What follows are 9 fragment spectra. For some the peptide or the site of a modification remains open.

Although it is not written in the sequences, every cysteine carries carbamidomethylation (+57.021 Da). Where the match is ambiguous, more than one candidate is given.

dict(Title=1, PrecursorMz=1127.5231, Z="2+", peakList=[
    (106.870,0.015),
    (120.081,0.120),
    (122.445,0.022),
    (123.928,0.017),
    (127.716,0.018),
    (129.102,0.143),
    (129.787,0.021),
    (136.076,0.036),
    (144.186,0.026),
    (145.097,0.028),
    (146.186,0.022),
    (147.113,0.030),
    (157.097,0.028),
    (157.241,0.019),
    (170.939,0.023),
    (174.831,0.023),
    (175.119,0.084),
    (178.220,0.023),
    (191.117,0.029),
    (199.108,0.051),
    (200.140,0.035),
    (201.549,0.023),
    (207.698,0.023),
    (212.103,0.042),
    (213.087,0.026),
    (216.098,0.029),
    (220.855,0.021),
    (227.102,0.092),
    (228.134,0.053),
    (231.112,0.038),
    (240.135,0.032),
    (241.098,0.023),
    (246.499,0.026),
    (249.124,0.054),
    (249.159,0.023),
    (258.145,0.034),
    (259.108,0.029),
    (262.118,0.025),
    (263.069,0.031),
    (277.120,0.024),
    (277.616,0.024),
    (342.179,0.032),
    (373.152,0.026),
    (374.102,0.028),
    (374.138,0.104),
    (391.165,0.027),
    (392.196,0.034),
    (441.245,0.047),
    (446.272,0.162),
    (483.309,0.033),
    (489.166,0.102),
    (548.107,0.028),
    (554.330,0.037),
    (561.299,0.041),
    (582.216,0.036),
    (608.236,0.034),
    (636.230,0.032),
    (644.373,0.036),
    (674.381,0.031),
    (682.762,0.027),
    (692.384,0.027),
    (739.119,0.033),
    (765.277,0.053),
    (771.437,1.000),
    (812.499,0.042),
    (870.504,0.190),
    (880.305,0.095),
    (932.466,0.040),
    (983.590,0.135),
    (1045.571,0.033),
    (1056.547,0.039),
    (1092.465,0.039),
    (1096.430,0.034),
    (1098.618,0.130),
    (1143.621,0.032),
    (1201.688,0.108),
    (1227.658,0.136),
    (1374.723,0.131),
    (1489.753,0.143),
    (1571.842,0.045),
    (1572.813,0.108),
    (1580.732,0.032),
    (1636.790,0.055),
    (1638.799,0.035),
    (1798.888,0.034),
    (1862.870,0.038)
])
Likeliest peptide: EFNPEM(+15.99)DFEDLVPIDSALR picked at isotope +1 (confidence 80%); EFN(+0.98)PEM(+15.99)DFEDLVPIDSALR (confidence 5%)
The 1 Da shift has two readings: isotope or deamidation.
Marked peaks (best match): 175.119 y1, 446.272 y4, 561.299 y5, 674.381 y6, 771.437 y7, 870.504 y8, 983.590 y9, 1098.618 y10, 1227.658 y11, 1374.723 y12, 1489.753 y13, 1636.790 y14, 1862.870 y16, 277.120 b2, 391.165 b3, 1798.888 y16-CH4SO, 259.108 b2-H2O, 373.152 b3-H2O, 374.138 b3-NH3, 249.124 a2, 199.108 int(PE-CO), 212.103 int(NP), 227.102 int(PE), 262.118 int(FN), 263.069 int(M(+15.99)D), 489.166 int(PEM(+15.99)D), 636.230 int(PEM(+15.99)DF), 765.277 int(PEM(+15.99)DFE), 120.081 Imm-F

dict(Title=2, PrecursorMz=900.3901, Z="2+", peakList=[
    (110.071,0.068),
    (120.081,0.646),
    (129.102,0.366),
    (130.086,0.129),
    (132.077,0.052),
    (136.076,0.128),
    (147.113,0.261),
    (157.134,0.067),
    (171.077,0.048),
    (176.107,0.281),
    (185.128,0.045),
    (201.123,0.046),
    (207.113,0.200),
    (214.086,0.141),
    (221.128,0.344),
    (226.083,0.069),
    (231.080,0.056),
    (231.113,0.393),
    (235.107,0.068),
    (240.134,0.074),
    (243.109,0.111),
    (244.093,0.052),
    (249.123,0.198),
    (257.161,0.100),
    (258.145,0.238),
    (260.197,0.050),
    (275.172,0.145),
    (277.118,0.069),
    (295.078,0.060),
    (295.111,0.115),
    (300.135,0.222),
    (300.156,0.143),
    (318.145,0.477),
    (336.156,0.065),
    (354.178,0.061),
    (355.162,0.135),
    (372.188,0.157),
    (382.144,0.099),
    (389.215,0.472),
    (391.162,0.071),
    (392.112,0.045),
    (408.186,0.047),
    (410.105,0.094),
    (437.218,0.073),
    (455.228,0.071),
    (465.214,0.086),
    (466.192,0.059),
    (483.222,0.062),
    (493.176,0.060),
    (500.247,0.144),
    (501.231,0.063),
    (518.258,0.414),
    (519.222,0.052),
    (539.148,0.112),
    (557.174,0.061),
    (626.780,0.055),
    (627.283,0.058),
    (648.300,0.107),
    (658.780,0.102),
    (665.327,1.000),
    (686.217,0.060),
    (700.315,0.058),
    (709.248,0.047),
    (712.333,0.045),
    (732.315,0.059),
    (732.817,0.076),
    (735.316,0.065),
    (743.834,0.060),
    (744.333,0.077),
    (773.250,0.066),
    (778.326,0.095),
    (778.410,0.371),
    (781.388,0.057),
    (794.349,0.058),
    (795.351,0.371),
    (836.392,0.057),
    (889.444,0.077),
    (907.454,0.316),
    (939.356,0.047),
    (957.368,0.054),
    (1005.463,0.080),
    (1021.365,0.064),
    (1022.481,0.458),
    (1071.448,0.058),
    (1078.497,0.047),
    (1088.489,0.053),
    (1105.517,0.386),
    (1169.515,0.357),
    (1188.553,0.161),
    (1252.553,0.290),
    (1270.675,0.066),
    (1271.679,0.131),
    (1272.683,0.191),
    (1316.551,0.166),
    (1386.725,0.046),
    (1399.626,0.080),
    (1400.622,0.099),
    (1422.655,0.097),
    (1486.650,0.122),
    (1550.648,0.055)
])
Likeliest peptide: FTSFM(+15.99)M(+15.99)DEIFENQK picked at isotope +1 (confidence 99%)
PTMs: oxidation on M5 and oxidation on M6
Backbone bonds with an ion: 12 of 13
Marked peaks: 147.113 y1, 275.172 y2, 389.215 y3, 518.258 y4, 665.327 y5, 778.410 y6, 907.454 y7, 1022.481 y8, 1169.515 y9, 1316.551 y10, 658.780 y10(2+), 732.315 y11(2+), 1550.648 y12, 249.123 b2, 336.156 b3, 483.222 b4, 1021.365 b8, 129.102 y1-H2O, 130.086 y1-NH3, 257.161 y2-H2O, 258.145 y2-NH3, 372.188 y3-NH3, 500.247 y4-H2O, 501.231 y4-NH3, 648.300 y5-NH3, 889.444 y7-H2O, 1005.463 y8-NH3, 1105.517 y9-CH4SO, 1252.553 y10-CH4SO, 626.780 y10-CH4SO(2+), 1399.626 y11-CH4SO, 700.315 y11-CH4SO(2+), 1486.650 y12-CH4SO, 231.113 b2-H2O, 318.145 b3-H2O, 465.214 b4-H2O, 957.368 b8-CH4SO, 221.128 a2, 455.228 a4, 207.113 int(SF-CO), 226.083 int(EN-H2O), 235.107 int(SF), 243.109 int(NQ), 244.093 int(EN), 277.118 int(FE), 295.078 int(M(+15.99)M(+15.99)), 295.111 int(FM(+15.99)), 382.144 int(SFM(+15.99)), 391.162 int(FEN), 392.112 int(M(+15.99)DE), 410.105 int(M(+15.99)M(+15.99)D), 519.222 int(FENQ), 539.148 int(M(+15.99)M(+15.99)DE), 557.174 int(FM(+15.99)M(+15.99)D), 120.081 Imm-F, 627.283 y10-CH4SO(2+) M+1, 732.817 y11(2+) M+1, 1400.622 y11-CH4SO M+1

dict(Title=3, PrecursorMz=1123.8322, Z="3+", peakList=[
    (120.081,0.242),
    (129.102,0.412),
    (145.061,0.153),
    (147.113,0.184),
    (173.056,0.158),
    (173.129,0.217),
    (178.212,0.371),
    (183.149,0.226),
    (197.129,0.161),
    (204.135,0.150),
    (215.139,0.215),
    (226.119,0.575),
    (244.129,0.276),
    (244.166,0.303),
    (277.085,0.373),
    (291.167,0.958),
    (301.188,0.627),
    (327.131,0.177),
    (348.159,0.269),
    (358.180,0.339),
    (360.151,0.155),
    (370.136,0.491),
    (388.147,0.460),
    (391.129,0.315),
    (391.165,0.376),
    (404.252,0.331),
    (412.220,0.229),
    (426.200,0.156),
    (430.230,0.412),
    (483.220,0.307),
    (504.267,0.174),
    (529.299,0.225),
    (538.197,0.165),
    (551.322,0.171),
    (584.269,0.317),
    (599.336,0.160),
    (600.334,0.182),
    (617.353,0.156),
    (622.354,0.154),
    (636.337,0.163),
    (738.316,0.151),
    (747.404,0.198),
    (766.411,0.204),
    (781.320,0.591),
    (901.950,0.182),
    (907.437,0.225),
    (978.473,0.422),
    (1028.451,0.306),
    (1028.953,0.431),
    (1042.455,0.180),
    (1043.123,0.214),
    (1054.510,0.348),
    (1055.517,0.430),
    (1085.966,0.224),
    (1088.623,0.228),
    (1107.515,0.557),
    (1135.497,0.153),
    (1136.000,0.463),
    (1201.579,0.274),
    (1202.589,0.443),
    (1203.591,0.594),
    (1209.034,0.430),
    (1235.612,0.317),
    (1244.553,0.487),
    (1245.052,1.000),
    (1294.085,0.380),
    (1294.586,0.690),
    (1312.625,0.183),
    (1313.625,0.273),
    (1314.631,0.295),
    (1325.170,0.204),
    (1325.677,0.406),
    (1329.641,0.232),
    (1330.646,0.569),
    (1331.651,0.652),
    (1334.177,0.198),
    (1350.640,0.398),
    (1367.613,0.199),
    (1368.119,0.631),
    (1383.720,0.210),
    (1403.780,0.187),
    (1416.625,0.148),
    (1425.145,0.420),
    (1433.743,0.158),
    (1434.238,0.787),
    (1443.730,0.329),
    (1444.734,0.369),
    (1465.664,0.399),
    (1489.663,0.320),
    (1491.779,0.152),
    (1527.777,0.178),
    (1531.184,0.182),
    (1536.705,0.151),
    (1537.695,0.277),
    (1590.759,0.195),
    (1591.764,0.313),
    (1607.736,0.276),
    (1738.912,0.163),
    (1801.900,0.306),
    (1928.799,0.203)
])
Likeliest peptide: (+42.01)-TVM(+15.99)EN(+0.98)FVAFVDKCCAADDKEACFAVEGPK picked at isotope +2 (confidence 98%)
PTMs: acetylation on the N-terminus, oxidation on M3 and deamidation on N5
Backbone bonds with an ion: 25 of 28
Marked peaks: 147.113 y1, 244.166 y2, 301.188 y3, 430.230 y4, 529.299 y5, 600.334 y6, 747.404 y7, 907.437 y8, 978.473 y9, 1107.515 y10, 1235.612 y11, 1350.640 y12, 1465.664 y13, 1536.705 y14, 1607.736 y15, 1028.451 y18(2+), 1085.966 y19(2+), 1135.497 y20(2+), 1209.034 y21(2+), 1244.553 y22(2+), 1294.085 y23(2+), 1367.613 y24(2+), 1425.145 y25(2+), 1489.663 y26(2+), 1042.455 y27(3+), 129.102 y1-H2O, 412.220 y4-H2O, 1416.625 y25-NH3(2+), 215.139 a2, 120.081 Imm-F, 1028.953 y18(2+) M+1, 1136.000 y20(2+) M+1, 1245.052 y22(2+) M+1, 1294.586 y23(2+) M+1, 1368.119 y24(2+) M+1, 1537.695 y14 M+1

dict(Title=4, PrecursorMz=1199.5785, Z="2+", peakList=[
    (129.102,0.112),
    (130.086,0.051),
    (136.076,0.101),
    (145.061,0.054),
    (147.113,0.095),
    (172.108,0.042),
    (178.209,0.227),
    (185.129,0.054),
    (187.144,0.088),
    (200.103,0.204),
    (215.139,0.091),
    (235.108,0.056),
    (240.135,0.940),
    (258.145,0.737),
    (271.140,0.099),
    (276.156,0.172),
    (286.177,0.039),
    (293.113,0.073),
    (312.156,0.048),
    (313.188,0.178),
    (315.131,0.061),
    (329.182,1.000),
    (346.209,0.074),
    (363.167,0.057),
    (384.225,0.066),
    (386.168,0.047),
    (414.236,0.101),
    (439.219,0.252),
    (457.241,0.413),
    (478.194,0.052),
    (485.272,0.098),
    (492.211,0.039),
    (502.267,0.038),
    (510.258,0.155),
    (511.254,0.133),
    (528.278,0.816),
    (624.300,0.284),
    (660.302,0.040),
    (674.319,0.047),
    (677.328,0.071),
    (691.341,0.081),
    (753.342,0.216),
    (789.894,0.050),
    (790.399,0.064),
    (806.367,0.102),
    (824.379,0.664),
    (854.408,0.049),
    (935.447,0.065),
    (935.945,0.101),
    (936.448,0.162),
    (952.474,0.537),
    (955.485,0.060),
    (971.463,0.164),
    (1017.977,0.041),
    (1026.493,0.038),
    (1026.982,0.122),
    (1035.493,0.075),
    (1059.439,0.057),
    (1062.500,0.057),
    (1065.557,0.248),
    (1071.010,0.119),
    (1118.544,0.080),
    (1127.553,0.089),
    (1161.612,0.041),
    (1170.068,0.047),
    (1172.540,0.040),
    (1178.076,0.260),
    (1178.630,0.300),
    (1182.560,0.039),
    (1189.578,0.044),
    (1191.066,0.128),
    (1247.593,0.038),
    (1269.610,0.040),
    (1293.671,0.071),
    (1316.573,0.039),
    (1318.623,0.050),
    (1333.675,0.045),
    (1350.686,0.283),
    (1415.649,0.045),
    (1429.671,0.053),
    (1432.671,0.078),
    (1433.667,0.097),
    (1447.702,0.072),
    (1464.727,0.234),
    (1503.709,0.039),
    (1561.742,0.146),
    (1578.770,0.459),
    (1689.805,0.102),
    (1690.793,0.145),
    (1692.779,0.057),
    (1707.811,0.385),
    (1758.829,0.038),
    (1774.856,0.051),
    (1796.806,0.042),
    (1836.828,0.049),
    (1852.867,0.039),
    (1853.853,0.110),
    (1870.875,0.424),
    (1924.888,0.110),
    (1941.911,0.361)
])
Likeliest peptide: (+42.01)-TLAQ(+0.98)AYENNGDLLKAENAYEK (confidence 99%)
PTMs: acetylation on the N-terminus and deamidation on Q4
Backbone bonds with an ion: 17 of 20
Marked peaks: 147.113 y1, 276.156 y2, 439.219 y3, 510.258 y4, 624.300 y5, 753.342 y6, 824.379 y7, 952.474 y8, 1065.557 y9, 1178.630 y10, 1293.671 y11, 1350.686 y12, 1464.727 y13, 1578.770 y14, 789.894 y14(2+), 1707.811 y15, 854.408 y15(2+), 1870.875 y16, 935.945 y16(2+), 1941.911 y17, 971.463 y17(2+), 691.341 b6, 1774.856 b16, 129.102 y1-H2O, 130.086 y1-NH3, 258.145 y2-H2O, 806.367 y7-H2O, 935.447 y8-NH3, 1161.612 y10-NH3, 1333.675 y12-NH3, 1447.702 y13-NH3, 1561.742 y14-NH3, 1689.805 y15-H2O, 1690.793 y15-NH3, 1852.867 y16-H2O, 1853.853 y16-NH3, 1924.888 y17-NH3, 1026.982 y18-H2O(2+), 1062.500 y19-H2O(2+), 1316.573 b12-NH3, 1429.671 b13-NH3, 936.448 b17-NH3(2+), 1191.066 precursor-NH3(2+), 185.129 int(LA), 235.108 int(AY), 293.113 int(YE), 315.131 int(AEN), 329.182 int(KAE), 386.168 int(AENA), 478.194 int(AYEN), 136.076 Imm-Y, 790.399 y14(2+) M+1

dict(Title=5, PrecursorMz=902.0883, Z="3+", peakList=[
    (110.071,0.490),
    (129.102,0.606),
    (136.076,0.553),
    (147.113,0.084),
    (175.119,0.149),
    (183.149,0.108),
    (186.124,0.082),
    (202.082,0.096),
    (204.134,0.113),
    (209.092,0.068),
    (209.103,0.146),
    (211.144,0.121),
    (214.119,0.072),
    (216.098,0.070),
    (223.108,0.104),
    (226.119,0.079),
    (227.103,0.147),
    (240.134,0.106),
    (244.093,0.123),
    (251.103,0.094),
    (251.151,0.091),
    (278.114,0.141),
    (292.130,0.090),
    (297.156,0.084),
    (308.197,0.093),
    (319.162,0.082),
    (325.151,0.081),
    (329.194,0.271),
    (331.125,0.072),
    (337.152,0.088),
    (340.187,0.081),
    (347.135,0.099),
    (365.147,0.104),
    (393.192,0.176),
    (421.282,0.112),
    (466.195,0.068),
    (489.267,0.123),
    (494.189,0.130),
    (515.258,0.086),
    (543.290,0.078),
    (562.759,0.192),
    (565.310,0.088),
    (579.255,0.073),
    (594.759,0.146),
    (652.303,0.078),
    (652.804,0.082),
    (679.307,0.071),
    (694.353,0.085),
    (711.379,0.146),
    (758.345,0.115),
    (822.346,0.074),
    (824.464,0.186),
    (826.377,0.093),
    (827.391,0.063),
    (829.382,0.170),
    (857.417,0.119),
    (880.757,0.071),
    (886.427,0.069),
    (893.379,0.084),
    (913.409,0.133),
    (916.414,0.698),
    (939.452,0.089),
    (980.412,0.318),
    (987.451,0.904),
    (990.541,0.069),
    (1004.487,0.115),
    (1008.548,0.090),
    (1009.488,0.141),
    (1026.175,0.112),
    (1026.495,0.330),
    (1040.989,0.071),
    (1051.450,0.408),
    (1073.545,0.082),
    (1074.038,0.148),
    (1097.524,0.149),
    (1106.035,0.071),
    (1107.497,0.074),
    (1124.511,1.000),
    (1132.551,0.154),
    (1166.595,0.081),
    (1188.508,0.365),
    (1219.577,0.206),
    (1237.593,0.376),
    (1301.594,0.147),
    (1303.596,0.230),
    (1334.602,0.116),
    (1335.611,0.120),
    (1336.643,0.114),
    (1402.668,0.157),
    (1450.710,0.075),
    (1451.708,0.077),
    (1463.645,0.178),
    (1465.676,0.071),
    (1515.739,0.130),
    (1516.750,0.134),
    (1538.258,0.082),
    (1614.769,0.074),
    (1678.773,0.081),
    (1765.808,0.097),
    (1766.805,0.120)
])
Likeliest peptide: YSNEKGFSIYNVIHASANEADAM(+15.99)R picked at isotope +1 (confidence 98%)
PTMs: oxidation on M23
Backbone bonds with an ion: 17 of 23
Marked peaks: 175.119 y1, 393.192 y3, 579.255 y5, 822.346 y7, 893.379 y8, 980.412 y9, 1051.450 y10, 1188.508 y11, 594.759 y11(2+), 1301.594 y12, 939.452 y17(2+), 251.103 b2, 365.147 b3, 494.189 b4, 679.307 b6, 826.377 b7, 913.409 b8, 1026.495 b9, 1303.596 b11, 652.303 b11(2+), 1402.668 b12, 1515.739 b13, 329.194 y3-CH4SO, 515.258 y5-CH4SO, 758.345 y7-CH4SO, 829.382 y8-CH4SO, 916.414 y9-CH4SO, 987.451 y10-CH4SO, 1124.511 y11-CH4SO, 562.759 y11-CH4SO(2+), 1237.593 y12-CH4SO, 1450.710 y14-CH4SO, 347.135 b3-H2O, 223.108 a2, 337.152 a3, 466.195 a4, 292.130 int(GFS), 331.125 int(SNE), 110.071 Imm-H, 136.076 Imm-Y, 652.804 b11(2+) M+1, 827.391 b7 M+1, 1451.708 y14-CH4SO M+1, 1516.750 b13 M+1

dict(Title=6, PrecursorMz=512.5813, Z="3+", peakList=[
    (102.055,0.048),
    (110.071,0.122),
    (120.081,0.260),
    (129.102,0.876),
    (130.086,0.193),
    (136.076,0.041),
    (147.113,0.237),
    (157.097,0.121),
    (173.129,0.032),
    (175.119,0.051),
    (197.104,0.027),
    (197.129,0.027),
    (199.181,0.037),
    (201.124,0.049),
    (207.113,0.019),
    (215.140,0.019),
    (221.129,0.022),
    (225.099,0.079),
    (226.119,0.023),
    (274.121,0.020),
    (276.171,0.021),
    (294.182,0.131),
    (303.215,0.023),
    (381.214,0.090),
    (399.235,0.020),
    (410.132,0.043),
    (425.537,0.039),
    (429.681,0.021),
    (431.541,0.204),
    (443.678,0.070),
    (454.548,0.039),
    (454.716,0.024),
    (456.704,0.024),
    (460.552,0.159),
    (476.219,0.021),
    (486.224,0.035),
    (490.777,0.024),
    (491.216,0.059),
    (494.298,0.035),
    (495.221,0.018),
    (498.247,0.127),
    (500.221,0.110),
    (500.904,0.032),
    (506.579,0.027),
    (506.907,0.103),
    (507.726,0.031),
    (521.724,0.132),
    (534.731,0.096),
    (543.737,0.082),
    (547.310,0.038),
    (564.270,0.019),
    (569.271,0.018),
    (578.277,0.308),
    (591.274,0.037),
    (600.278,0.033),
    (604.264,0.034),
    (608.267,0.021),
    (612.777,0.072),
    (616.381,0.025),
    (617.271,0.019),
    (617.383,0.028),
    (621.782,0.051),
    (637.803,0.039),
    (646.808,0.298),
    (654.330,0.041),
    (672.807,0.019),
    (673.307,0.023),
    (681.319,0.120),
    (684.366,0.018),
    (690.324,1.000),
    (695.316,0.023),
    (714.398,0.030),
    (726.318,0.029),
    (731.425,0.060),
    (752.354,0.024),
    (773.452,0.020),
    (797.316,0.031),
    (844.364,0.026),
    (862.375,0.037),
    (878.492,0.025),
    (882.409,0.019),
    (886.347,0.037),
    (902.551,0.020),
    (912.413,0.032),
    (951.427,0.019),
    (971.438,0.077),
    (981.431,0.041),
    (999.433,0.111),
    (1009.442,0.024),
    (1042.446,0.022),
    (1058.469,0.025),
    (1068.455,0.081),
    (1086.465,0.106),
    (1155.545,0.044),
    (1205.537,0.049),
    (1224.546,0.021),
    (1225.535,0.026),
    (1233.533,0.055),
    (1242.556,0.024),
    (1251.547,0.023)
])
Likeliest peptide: none found

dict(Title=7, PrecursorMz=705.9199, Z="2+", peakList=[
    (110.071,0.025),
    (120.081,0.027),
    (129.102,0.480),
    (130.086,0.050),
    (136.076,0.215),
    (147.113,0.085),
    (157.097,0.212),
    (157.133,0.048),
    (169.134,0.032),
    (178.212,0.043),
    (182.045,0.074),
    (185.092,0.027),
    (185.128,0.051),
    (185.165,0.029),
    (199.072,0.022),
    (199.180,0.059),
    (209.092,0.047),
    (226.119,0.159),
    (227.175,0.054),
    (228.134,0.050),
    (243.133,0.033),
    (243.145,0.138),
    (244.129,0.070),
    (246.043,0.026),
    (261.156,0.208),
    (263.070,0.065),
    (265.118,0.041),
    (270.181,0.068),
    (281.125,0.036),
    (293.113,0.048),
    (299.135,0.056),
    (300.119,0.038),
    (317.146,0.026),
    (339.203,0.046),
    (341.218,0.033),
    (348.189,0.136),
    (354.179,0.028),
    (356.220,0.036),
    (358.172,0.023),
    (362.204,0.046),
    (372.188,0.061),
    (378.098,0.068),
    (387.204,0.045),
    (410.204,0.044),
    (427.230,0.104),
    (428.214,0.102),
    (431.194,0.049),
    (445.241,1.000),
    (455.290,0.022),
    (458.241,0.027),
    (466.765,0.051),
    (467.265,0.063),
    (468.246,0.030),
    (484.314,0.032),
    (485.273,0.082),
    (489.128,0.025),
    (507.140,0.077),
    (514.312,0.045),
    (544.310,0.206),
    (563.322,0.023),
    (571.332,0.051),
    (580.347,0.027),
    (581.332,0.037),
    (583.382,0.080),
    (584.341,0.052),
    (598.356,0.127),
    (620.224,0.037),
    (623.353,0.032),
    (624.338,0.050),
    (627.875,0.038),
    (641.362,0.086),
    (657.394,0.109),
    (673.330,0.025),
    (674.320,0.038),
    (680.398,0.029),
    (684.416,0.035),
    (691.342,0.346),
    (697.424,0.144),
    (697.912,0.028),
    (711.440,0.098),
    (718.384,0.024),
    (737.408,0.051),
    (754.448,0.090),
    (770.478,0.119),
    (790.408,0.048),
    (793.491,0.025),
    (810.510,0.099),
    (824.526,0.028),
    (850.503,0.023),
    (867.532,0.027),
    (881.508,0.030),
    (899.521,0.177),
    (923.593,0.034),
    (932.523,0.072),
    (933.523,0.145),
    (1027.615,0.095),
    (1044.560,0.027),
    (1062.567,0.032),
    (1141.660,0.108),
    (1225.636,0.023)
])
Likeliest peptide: (+42.01)-IIN(+0.98)KEIIVPSNK (confidence 45%); (+42.01)-IINKEIIVPSNK picked at isotope +1 (confidence 45%)
The 1 Da shift has two readings: isotope or deamidation.
Marked peaks (best match): 147.113 y1, 261.156 y2, 348.189 y3, 445.241 y4, 544.310 y5, 657.394 y6, 770.478 y7, 899.521 y8, 1027.615 y9, 514.312 y9(2+), 129.102 y1-H2O, 130.086 y1-NH3, 243.145 y2-H2O, 244.129 y2-NH3, 427.230 y4-H2O, 428.214 y4-NH3, 881.508 y8-H2O, 737.408 b6-NH3, 356.220 a3, 281.125 int(PSN-H2O), 299.135 int(PSN), 455.290 int(EIIV), 484.314 int(KEII)

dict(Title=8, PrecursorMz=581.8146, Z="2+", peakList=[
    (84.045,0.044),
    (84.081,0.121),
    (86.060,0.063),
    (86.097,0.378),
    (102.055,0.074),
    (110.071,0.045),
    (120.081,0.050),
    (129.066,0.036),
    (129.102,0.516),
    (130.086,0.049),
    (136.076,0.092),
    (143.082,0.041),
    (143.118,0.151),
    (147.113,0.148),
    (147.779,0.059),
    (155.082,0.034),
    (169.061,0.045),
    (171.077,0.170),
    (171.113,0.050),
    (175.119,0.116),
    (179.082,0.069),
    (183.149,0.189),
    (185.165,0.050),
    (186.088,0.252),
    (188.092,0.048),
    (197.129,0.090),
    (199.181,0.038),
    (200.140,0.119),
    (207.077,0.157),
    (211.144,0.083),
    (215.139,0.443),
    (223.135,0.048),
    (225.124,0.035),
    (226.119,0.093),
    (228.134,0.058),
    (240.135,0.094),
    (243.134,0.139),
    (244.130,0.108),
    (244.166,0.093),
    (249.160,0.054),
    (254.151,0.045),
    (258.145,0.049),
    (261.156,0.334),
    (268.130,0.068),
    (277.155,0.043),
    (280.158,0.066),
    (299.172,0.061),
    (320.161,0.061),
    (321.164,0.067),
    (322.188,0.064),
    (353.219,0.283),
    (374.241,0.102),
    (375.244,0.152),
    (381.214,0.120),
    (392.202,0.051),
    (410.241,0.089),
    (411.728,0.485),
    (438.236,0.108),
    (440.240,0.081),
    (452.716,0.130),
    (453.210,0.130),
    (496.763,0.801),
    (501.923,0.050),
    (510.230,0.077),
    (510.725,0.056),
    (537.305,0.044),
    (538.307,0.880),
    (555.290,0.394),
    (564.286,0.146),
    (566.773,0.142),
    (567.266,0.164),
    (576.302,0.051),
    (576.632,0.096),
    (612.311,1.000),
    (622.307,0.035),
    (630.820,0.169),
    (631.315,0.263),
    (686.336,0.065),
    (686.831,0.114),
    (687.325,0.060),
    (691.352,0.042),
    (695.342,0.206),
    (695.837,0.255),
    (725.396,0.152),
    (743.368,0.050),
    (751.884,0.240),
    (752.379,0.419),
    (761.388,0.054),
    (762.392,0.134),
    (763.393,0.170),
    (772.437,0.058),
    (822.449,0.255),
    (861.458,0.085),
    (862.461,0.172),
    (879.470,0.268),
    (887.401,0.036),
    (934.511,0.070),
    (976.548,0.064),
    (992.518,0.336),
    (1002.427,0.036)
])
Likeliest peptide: (+42.01)-KEVQFDLNK (confidence 90%)
PTMs: acetylation on the N-terminus
Backbone bonds with an ion: 4 of 8
Marked peaks: 147.113 y1, 261.156 y2, 374.241 y3, 171.113 b1, 129.102 y1-H2O, 130.086 y1-NH3, 244.130 y2-NH3, 381.214 b3-H2O, 143.118 a1, 84.045 Imm-E-H2O, 84.081 Imm-K-NH3, 86.097 Imm-L/I, 102.055 Imm-E, 120.081 Imm-F

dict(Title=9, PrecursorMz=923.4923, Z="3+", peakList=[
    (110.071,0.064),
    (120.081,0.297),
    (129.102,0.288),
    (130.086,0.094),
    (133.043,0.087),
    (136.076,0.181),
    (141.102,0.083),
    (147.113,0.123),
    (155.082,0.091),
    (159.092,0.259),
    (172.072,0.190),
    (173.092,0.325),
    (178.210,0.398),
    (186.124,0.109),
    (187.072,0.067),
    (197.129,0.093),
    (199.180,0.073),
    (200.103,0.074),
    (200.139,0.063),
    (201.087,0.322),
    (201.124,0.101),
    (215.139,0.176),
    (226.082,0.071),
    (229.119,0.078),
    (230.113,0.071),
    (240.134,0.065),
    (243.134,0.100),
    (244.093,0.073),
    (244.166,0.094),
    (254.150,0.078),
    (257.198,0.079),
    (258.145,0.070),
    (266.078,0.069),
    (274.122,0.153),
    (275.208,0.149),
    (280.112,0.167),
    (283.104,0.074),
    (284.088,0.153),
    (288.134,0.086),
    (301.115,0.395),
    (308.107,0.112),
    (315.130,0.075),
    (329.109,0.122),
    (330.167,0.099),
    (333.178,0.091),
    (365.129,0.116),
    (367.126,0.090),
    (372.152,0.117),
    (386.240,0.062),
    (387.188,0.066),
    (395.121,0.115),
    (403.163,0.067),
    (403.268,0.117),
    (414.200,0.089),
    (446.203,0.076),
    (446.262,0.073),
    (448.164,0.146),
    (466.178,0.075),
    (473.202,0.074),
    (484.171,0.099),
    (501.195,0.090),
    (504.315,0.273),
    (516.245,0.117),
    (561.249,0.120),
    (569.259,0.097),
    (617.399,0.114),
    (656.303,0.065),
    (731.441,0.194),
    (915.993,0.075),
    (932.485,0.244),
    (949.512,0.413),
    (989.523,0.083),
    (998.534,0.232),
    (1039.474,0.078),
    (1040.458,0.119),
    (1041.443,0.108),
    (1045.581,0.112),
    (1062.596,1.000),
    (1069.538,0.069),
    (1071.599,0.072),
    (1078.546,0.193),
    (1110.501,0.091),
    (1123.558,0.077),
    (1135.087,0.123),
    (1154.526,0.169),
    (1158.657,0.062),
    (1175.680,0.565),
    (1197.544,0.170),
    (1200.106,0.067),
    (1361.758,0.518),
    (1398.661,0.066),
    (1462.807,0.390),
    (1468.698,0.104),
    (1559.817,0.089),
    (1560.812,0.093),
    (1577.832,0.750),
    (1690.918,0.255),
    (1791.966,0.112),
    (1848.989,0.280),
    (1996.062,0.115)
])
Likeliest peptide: unknown

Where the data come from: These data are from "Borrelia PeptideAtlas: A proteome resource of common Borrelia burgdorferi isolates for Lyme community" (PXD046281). The material is from Borreliella burgdorferi. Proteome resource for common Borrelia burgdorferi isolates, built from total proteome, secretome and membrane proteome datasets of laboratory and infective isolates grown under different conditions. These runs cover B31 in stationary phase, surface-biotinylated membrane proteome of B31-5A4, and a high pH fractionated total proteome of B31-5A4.